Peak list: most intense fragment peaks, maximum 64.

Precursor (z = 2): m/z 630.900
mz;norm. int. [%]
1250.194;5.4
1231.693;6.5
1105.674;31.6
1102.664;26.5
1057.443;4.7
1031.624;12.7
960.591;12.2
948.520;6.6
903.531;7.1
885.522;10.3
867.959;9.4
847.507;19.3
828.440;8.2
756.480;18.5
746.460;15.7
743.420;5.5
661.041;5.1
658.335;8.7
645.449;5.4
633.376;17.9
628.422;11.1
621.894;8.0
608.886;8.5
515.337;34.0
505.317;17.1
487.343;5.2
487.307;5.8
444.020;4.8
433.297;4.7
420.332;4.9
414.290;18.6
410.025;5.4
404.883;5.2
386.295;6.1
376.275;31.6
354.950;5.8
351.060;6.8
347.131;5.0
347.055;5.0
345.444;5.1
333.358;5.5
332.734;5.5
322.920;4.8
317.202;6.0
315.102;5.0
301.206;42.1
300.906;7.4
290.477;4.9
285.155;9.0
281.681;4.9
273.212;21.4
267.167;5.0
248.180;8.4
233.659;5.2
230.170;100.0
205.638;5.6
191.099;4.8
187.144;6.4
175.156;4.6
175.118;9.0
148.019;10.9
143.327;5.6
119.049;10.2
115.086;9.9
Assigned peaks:
  376.275 y1 +K(tmt)
  505.317 y2 +E
  633.376 y3 +Q
  746.460 y4 +L
  847.507 y5 +T
  960.591 y6 +L
  301.206 b1 +(tmt)-A
  414.290 b2 +L
  515.337 b3 +T
  628.422 b4 +L
  756.480 b5 +Q
  885.522 b6 +E
  487.307 y2-H2O
  273.212 a1
  386.295 a2
  487.343 a3
  621.894 p-H2O(2+)
  230.170 whole tag
Peptide call: (tmt)-ALTLQEK(tmt) 0.99
Modifications: a TMT 6/10/11-plex tag on the N-terminus and a TMT 6/10/11-plex tag on K7 | Elemental formula: C51[13C]8H103N11[15N]2O16 | Monoisotopic mass: 1259.7855 Da | Matched intensity: 54% | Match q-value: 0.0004 | Order not fixed by the main ion series: none

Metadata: Digestion was done with trypsin. Measured on Orbitrap Fusion Lumos.